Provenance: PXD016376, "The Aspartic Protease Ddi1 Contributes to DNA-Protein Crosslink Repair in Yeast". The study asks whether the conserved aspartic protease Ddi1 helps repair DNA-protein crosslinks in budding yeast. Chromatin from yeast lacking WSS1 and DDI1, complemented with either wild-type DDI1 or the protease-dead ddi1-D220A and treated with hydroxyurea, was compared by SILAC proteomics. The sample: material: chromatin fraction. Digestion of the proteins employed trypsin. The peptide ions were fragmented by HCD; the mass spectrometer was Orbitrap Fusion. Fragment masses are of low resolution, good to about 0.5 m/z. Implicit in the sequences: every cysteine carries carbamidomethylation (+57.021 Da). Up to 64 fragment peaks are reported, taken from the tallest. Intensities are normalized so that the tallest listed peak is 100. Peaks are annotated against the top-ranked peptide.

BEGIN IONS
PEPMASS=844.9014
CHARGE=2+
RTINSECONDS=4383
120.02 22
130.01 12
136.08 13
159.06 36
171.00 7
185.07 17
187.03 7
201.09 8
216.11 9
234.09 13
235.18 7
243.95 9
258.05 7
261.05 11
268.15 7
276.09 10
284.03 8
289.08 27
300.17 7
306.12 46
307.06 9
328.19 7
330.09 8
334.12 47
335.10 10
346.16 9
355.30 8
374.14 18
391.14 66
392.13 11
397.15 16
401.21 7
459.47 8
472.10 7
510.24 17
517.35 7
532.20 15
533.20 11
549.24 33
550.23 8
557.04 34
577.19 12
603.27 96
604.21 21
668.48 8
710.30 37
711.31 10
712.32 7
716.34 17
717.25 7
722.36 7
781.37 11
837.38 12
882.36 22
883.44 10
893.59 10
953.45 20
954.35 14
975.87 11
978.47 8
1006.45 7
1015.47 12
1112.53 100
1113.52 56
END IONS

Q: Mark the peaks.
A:
- y10, 1112.53
- y5, 603.27
- y3 or b3, 391.14
- y10+i, 1113.52
- b2, 334.12
- a2, 306.12
- y10(2+), 557.04
- a4, 549.24
- immonium F, 120.02
- y5+i, 604.21
- y3-NH3 or b3-NH3, 374.14
- y6, 716.34
- y9, 1015.47
- b4, 577.19
- y2, 276.09
- y6+i, 717.25
- y2-H2O, 258.05

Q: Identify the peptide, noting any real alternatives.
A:
1. WFGWPGLEIPDDEK (99%)

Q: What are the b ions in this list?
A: b2 and b4.

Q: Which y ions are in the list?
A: y2, y5, y6, y9 and y10.

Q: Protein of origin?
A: Alpha,alpha-trehalose-phosphate synthase [UDP-forming] 56 kDa subunit (TPS1, Q00764), residues 62 to 75.

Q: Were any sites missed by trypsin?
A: Zero.